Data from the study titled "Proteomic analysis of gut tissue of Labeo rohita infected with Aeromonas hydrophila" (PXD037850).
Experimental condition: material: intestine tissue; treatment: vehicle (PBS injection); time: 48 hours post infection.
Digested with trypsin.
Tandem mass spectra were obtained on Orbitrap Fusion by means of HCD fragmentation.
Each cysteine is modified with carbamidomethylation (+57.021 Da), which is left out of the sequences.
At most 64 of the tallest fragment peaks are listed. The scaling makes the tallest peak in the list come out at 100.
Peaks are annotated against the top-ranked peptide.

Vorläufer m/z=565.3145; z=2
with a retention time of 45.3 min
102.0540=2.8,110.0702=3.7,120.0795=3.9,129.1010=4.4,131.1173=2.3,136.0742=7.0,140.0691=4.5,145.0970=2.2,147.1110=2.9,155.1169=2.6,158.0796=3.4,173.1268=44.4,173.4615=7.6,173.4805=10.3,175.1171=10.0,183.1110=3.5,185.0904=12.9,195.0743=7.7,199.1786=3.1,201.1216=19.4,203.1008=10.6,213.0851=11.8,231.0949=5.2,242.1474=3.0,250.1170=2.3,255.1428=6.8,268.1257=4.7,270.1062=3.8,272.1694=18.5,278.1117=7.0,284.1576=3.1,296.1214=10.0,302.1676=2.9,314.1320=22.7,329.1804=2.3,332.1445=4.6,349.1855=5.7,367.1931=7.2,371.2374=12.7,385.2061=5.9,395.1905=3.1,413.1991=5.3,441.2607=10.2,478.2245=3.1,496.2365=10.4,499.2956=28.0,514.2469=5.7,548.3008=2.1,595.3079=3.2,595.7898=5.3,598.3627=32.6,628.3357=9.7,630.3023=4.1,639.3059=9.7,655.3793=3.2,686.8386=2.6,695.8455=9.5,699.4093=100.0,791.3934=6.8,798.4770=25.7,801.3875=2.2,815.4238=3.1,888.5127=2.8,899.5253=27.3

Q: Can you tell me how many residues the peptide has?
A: Length: 10 residues.

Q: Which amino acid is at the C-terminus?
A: Arginine, i.e. R.

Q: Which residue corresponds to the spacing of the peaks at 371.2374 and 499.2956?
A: The residue matching the gap of 128.0582 is glutamine (Q), residue mass 128.0586.

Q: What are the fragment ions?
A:
y1 175.1171
y2 272.1694
y3 371.2374
y4 499.2956
y5 598.3627
y6 699.4093
y7 798.4770
y8 899.5253
b2 231.0949
b3 332.1445
y2-NH3 255.1428
y8-H2O^2 441.2607
b2-H2O 213.0851
b3-H2O 314.1320
b4-H2O 413.1991
b5-H2O 514.2469
a1 102.0540
a2 203.1008
int(TV-CO) 173.1268
int(TV-H2O) 183.1110
int(TV) 201.1216
int(TTV-H2O) 284.1576
int(TTV) 302.1676
int(TVQ) 329.1804

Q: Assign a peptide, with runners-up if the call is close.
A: ETTVTVQVPR
Match probability: 99%